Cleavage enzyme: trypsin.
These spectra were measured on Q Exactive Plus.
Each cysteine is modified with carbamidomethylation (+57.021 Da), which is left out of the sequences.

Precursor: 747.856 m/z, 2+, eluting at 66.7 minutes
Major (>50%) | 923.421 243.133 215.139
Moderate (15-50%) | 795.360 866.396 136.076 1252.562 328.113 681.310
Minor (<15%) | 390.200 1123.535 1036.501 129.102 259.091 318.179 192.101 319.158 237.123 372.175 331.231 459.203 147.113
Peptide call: IEESLGANGSFAGDK (99%)
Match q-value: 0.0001
Species: Plasmodium berghei
Observed mass: 1493.697 Da
Explained peaks:
y1-H2O	129.10
y1	147.11
a2	215.14
b2	243.13
internal EE	259.09
y3	319.16
b3	372.18
y4	390.20
b4	459.20
y7	681.31
y8	795.36
y9	866.40
y10	923.42
y11	1036.50
y12	1123.54
y13	1252.56